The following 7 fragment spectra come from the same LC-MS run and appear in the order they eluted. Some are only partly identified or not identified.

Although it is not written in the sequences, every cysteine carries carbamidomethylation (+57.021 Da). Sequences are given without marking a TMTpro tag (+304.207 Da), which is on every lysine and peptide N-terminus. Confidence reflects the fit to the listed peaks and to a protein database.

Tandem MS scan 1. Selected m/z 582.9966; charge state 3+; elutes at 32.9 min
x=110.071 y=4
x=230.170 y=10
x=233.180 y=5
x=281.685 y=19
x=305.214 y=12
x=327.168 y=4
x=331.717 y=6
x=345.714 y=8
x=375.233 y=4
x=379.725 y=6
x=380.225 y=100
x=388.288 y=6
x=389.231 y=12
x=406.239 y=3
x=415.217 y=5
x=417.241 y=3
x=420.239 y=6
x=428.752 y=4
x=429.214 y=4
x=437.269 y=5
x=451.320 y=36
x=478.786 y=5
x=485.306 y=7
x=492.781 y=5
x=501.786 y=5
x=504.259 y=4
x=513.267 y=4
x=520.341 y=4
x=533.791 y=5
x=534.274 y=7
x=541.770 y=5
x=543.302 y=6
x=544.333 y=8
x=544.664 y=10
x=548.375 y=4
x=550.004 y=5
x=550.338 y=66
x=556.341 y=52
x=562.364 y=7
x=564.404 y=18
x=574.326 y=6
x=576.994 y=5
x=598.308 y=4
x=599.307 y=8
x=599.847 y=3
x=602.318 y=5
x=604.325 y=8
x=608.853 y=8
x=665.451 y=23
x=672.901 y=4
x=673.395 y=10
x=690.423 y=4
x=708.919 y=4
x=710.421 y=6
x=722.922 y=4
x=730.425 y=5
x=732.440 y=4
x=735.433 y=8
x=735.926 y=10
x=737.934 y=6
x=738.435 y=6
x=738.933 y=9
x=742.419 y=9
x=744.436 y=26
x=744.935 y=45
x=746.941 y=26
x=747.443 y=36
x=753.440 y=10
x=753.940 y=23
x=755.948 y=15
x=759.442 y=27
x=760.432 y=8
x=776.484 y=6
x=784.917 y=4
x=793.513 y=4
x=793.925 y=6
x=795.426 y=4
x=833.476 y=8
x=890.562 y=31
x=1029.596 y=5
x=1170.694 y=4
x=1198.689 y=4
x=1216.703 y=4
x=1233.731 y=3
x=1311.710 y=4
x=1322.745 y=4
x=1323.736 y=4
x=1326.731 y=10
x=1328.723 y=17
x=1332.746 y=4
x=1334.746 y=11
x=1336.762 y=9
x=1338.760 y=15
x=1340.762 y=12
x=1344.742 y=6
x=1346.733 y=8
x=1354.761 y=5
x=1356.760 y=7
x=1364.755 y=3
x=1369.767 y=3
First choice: TRQS(ph)PQTLK
Estimated probability: 99%
Formula: C60[13C]14H130N17[15N]4O24P
Precursor mass error: -0.4 ppm
Protein: Serine/threonine-protein kinase VRK3 (VRK3, Q8IV63)
Organism: Homo sapiens
Stretches of unproven order: T1-R2
Annotated peaks: b2 2+ at 281.685, tag ion at 305.214, internal PQT at 327.168, b3 2+ at 345.714, b4-H3PO4 2+ at 380.225, b5-H3PO4 2+ at 428.752, b4 2+ at 429.214, y5-NH3 2+ at 437.269, y1 at 451.320, b6-H3PO4 2+ at 492.781, b6 2+ at 541.770, b7-H3PO4 2+ at 543.302, p-H3PO4 3+ at 550.338, b2 at 562.364, y2 at 564.404, p-H2O 3+ at 576.994, b8-H3PO4 2+ at 599.847, y3 at 665.451, b3-NH3 at 673.395, b3 at 690.423, b4-H3PO4 at 759.442, y4-NH3 at 776.484, y4 at 793.513, y5 at 890.562, b8-H3PO4 at 1198.689

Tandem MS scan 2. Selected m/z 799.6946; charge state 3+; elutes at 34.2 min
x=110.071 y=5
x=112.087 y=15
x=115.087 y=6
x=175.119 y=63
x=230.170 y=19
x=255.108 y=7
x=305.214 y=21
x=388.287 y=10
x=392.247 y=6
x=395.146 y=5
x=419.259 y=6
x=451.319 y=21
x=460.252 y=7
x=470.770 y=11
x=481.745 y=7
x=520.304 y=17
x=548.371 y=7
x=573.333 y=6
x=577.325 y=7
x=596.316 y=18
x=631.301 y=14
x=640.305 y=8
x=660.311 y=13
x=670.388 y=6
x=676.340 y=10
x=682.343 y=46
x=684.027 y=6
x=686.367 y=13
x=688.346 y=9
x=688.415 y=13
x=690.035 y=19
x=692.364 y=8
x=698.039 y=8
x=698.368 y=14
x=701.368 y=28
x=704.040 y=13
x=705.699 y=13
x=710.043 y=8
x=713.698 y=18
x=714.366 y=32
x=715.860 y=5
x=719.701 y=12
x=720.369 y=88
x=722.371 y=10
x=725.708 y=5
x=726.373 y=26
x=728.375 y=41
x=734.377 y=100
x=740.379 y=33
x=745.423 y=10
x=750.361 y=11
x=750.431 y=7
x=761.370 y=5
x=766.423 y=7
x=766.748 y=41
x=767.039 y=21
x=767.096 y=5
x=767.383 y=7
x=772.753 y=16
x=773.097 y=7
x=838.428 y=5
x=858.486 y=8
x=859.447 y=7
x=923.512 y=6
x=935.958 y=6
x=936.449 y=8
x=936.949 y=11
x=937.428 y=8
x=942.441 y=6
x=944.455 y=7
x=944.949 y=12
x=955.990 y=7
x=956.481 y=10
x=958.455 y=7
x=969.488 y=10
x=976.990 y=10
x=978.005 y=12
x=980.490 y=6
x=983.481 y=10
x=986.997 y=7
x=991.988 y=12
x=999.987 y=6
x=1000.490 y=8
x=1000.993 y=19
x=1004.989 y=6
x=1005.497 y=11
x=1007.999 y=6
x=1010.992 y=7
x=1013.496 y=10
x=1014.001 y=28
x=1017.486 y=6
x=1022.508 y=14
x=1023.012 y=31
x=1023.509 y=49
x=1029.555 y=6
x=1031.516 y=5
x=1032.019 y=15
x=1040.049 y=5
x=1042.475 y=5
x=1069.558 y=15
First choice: SQGCSRET(ph)S(ph)PNRIGLDR
Estimated probability: 50%
Could also be: SQGCS(ph)RETS(ph)PNRIGLDR, probability 35%
The site of the modification is ambiguous.
Annotated peaks, assuming the first: immonium R-NH3 at 112.087, y1 at 175.119, tag ion at 305.214, b1 at 392.247, y4 at 460.252, y8 2+ at 470.770, b6-H2O 2+ at 481.745, b2 at 520.304, y5 at 573.333, b3 at 577.325, y11-H3PO4 2+ at 660.311, p-H3PO4 3+ at 767.039, y8-NH3 at 923.512, b6 at 980.490

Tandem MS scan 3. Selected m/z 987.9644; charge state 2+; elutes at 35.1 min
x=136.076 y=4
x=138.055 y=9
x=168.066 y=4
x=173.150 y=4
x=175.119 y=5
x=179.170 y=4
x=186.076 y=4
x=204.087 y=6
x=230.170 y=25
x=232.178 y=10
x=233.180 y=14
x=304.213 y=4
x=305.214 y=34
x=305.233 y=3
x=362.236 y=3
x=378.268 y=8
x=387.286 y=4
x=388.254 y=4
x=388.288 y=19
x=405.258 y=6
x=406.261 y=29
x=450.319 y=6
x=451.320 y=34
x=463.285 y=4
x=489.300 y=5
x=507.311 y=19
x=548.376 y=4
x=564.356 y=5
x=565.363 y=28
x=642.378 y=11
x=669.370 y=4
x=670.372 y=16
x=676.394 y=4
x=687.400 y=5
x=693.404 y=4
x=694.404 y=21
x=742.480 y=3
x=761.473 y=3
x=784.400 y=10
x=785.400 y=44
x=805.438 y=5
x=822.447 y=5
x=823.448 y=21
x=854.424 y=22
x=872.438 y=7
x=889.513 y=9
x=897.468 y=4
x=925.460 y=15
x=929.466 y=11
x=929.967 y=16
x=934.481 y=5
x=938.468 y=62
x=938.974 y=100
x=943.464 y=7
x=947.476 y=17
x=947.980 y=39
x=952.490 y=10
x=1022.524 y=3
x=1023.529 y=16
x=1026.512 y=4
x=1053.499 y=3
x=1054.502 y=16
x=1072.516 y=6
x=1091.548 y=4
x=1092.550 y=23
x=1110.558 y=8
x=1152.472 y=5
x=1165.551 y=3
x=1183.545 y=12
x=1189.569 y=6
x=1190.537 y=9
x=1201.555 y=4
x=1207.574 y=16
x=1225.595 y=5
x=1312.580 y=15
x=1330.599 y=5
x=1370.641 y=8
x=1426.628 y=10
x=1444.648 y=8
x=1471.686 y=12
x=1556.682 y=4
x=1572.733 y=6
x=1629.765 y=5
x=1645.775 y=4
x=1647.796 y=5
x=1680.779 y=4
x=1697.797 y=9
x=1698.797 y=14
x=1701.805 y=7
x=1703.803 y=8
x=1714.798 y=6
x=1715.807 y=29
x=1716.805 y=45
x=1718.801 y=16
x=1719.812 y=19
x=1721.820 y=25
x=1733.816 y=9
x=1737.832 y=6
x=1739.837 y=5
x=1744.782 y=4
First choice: TTYDS(ph)AEEENK
Estimated probability: 99%
Formula: C68[13C]14H130N15[15N]4O34P
Precursor mass error: +1.3 ppm
Protein: Claspin (CLSPN, Q9HAW4)
Organism: Homo sapiens
Stretches of unproven order: none
Annotated peaks: immonium Y at 136.076, tag ion at 305.214, a1 at 378.268, b1 at 406.261, y1 at 451.320, b2-H2O at 489.300, b2 at 507.311, y2 at 565.363, a3 at 642.378, b3 at 670.372, y3-H2O at 676.394, y3 at 694.404, b4 at 785.400, y4-H2O at 805.438, y4 at 823.448, b5-H3PO4 at 854.424, b6-H3PO4 at 925.460, y5-H2O at 934.481, p-H3PO4 2+ at 938.974, y5 at 952.490, y6 at 1023.529, b7-H3PO4 at 1054.502, y7-H3PO4 at 1092.550, b7 at 1152.472, b8-H3PO4 at 1183.545, y8-H3PO4 at 1207.574, b9-H3PO4 at 1312.580, y9-H3PO4 at 1370.641, b10-H3PO4 at 1426.628, y10-H3PO4 at 1471.686

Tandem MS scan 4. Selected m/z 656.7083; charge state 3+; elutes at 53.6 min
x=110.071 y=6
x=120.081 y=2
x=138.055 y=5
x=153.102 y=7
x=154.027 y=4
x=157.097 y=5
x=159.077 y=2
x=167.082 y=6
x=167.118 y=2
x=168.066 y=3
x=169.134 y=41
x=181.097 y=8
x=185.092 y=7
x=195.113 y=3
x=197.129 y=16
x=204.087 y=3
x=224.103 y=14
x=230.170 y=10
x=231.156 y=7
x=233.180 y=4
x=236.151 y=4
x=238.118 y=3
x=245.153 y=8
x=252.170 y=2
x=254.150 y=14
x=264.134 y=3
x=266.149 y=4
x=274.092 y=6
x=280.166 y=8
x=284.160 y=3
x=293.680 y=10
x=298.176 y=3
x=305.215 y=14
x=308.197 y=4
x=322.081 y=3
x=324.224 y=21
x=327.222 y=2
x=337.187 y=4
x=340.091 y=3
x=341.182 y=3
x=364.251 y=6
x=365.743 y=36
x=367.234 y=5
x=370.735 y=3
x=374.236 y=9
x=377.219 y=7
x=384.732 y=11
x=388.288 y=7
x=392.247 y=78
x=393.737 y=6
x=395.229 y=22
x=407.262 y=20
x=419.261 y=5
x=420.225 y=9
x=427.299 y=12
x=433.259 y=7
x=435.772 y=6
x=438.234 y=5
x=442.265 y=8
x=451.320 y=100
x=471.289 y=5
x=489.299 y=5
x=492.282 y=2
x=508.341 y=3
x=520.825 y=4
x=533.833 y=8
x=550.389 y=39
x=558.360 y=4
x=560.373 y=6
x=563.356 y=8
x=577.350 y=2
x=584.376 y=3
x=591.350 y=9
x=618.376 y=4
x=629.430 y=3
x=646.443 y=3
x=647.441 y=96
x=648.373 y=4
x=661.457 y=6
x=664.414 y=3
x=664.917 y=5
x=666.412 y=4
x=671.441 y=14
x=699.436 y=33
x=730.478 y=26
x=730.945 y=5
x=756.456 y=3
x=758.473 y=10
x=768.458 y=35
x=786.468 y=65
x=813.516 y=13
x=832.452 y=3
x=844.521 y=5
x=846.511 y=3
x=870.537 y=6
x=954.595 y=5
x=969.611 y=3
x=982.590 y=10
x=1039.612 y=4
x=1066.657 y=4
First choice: SPPLSPVGTT(ph)PVK
Estimated probability: 98%
Formula: C74[13C]14H149N16[15N]4O27P
Precursor mass error: +2.1 ppm
Protein: Ashwin (C2orf49, Q9BVC5)
Organism: Homo sapiens
Stretches of unproven order: P3-L4, P6-V7, T9-T10
Annotated peaks: internal VG at 157.097, internal GT at 159.077, internal SP-H2O at 167.082, internal PP-CO at 167.118, internal PV-CO at 169.134, internal SP at 185.092, internal PP at 195.113, internal PV at 197.129, internal PVG at 254.150, internal SPV-H2O at 266.149, internal PLS-H2O at 280.166, internal SPV at 284.160, internal PLS at 298.176, tag ion at 305.215, internal PPL at 308.197, internal GTT(ph)-H2O at 322.081, y3 2+ at 324.224, internal GTT(ph) at 340.091, internal SPVG at 341.182, a1 at 364.251, y4-H3PO4 2+ at 365.743, b1 at 392.247, internal PPLS at 395.229, y1 at 451.320, b2-H2O at 471.289, b2 at 489.299, internal PPLSP at 492.282, y2 at 550.389, a3 at 558.360, internal PPLSPV at 591.350, y3-H2O at 629.430, y3 at 647.441, a4 at 671.441, b4 at 699.436, y4-H3PO4 at 730.478, a5 at 758.473, b5-H2O at 768.458, b5 at 786.468, a7 at 954.595, b7 at 982.590, b8 at 1039.612

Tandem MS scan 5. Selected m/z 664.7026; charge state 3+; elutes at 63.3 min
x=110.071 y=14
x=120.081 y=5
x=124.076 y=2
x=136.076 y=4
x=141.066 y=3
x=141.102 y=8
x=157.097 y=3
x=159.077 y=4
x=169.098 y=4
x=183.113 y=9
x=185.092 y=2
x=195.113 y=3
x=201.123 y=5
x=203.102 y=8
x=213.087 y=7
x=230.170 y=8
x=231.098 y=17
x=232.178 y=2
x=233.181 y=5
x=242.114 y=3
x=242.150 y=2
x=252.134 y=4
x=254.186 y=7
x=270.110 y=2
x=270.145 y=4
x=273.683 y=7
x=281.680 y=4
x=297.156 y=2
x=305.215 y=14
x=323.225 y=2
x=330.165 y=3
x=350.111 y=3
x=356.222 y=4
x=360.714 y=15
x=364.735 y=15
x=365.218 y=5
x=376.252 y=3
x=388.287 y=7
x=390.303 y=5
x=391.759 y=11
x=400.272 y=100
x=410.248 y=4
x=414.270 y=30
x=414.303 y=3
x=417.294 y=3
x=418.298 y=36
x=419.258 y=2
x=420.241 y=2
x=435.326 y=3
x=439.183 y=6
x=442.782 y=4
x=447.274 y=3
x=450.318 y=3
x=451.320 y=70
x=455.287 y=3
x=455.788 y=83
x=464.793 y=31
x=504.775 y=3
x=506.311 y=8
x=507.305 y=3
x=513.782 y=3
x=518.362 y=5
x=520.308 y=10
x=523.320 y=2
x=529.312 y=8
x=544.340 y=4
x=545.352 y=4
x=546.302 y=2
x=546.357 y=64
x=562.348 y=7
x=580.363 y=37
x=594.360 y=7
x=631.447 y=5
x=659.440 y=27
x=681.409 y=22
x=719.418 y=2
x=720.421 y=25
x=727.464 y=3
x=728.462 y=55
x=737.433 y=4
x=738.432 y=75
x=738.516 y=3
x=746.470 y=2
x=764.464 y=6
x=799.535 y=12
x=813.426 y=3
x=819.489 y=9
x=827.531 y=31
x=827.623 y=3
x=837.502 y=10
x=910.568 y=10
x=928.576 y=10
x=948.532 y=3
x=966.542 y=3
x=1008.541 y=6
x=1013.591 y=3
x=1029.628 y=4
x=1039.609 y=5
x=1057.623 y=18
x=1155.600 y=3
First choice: LQLS(ph)VTEVGTEK
Estimated probability: 99%
Formula: C72[13C]14H149N16[15N]4O30P
Precursor mass error: +1.1 ppm
Protein: Afadin (AFDN, P55196)
Organism: Homo sapiens
Stretches of unproven order: S4-T6
Annotated peaks: internal GT-H2O at 141.066, internal VG at 157.097, internal GT at 159.077, internal VT-H2O at 183.113, internal VT at 201.123, internal TE-CO at 203.102, internal TE-H2O at 213.087, internal TE at 231.098, internal QL at 242.150, y2-H2O 2+ at 281.680, tag ion at 305.215, internal VTE at 330.165, y4-H2O 2+ at 360.714, a1 at 390.303, y5-H2O 2+ at 410.248, b1 at 418.298, y5 2+ at 419.258, y1 at 451.320, a2 at 518.362, b2 at 546.357, y2-H2O at 562.348, y2 at 580.363, a3 at 631.447, b3 at 659.440, y3 at 681.409, y4-H2O at 720.421, b4-H3PO4 at 728.462, y4 at 738.432, y5-H2O at 819.489, b5-H3PO4 at 827.531, y5 at 837.502, b6-H3PO4 at 928.576, y6-H2O at 948.532, y6 at 966.542, b6-H2O at 1008.541, b7-H3PO4 at 1057.623, b7 at 1155.600

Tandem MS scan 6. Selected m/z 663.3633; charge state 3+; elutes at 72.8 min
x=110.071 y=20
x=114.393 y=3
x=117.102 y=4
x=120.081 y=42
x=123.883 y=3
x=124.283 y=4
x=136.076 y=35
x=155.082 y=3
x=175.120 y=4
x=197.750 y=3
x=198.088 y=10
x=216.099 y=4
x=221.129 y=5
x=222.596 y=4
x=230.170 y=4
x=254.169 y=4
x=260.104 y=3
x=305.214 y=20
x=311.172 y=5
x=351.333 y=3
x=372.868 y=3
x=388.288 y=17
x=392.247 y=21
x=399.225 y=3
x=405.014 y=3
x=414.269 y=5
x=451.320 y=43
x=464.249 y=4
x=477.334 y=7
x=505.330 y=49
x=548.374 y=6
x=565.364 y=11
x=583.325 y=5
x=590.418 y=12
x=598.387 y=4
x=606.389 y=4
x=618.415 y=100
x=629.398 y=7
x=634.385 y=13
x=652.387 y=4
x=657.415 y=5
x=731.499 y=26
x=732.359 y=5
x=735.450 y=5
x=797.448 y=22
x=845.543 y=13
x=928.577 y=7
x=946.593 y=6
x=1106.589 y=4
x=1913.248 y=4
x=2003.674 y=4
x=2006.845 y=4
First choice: SLIINTFYS(ph)NK
Estimated probability: 99%
Formula: C76[13C]14H145N16[15N]4O27P
Precursor mass error: +0.2 ppm
Stretches of unproven order: F7-Y8
Annotated peaks: immonium F at 120.081, immonium Y at 136.076, internal NT-H2O at 198.088, internal NT at 216.099, tag ion at 305.214, b1 at 392.247, y4-H3PO4 2+ at 399.225, y1 at 451.320, a2 at 477.334, b2 at 505.330, y2 at 565.364, a3 at 590.418, b3 at 618.415, y3-H3PO4 at 634.385, b4 at 731.499, y3 at 732.359, y4-H3PO4 at 797.448, b5 at 845.543, b6-H2O at 928.577, b6 at 946.593

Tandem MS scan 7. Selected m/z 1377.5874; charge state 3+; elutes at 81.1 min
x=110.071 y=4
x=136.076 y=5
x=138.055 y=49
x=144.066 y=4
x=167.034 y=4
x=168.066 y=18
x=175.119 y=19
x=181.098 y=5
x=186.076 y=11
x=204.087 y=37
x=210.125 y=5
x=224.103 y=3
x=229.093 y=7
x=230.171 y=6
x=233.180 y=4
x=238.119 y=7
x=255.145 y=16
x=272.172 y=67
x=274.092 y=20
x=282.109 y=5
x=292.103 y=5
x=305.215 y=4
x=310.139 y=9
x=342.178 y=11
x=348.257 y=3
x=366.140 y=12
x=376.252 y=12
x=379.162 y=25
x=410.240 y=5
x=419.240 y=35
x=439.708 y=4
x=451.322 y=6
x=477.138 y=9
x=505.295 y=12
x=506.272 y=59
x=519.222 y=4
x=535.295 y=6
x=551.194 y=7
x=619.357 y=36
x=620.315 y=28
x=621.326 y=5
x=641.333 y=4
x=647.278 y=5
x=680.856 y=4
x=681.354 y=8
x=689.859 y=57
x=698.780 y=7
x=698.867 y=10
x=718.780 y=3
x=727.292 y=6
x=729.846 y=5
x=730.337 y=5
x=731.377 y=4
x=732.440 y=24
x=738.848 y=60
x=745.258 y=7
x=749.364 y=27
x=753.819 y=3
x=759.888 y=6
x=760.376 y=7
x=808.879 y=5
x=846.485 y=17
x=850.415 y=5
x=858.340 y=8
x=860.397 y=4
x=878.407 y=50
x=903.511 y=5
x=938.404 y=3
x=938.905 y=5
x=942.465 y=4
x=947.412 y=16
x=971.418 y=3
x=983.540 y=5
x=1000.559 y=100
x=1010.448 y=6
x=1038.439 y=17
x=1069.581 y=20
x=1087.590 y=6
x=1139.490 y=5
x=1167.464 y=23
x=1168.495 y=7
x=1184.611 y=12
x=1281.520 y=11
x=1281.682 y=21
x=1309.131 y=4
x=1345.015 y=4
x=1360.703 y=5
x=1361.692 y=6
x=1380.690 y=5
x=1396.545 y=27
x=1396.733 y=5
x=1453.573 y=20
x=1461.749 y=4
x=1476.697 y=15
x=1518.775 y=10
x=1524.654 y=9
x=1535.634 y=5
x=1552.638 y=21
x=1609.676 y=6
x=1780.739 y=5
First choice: AEDEECENDGVGGNLLCSYGT(ph)PPDS(ph)PGNLLSFPR
Estimated probability: 75%
Could also be: AEDEECENDGVGGNLLCS(ph)YGTPPDS(ph)PGNLLSFPR, probability 20%; AEDEECENDGVGGNLLCSY(ph)GTPPDS(ph)PGNLLSFPR, probability 5%
The site of the modification is ambiguous.
Protein: Phosphatidylinositol 5-phosphate 4-kinase type-2 beta (PIP4K2B, P78356)
Organism: Homo sapiens
Annotated peaks, assuming the first: immonium Y at 136.076, y1 at 175.119, y3 2+ at 210.125, internal GGN at 229.093, y2-NH3 at 255.145, y2 at 272.172, tag ion at 305.215, internal PPD at 310.139, internal GGNL at 342.178, a1 at 348.257, b1 at 376.252, y3 at 419.240, internal PPDS(ph) at 477.138, b2 at 505.295, y4 at 506.272, y10-H3PO4 2+ at 535.295, y5 at 619.357, y12-H3PO4 2+ at 641.333, y13-H3PO4 2+ at 689.859, y13-H2O 2+ at 729.846, y13-NH3 2+ at 730.337, y6 at 732.440, y13 2+ at 738.848, b4 at 749.364, y15-H3PO4 2+ at 808.879, y7 at 846.485, a5 at 850.415, b5-H2O at 860.397, b5 at 878.407, y8 at 903.511, y9-NH3 at 983.540, y9 at 1000.559, a6 at 1010.448, b6 at 1038.439, y10-H3PO4 at 1069.581, y11-H3PO4 at 1184.611, b8 at 1281.520, b9 at 1396.545, b10 at 1453.573, y13 at 1476.697, a11 at 1524.654, b11 at 1552.638, b12 at 1609.676, b14 at 1780.739

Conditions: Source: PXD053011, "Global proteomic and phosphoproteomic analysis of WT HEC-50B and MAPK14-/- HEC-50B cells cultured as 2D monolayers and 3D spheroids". The sample is from Homo sapiens. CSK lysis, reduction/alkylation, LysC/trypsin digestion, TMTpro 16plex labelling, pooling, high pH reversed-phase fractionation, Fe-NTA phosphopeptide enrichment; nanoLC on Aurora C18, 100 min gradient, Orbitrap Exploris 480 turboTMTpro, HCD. Sample conditions: strain: HEC-50B; material: cells; time: 12 days culture; extract: phosphopeptides (Fe-NTA enrichment); mixed conditions: wild type and MAPK14 knockout, 2D monolayer and 3D spheroid; fraction: 4. Proteolysis was carried out with trypsin. Mass spectrometer: Orbitrap Exploris 480. Fragmentation method: HCD.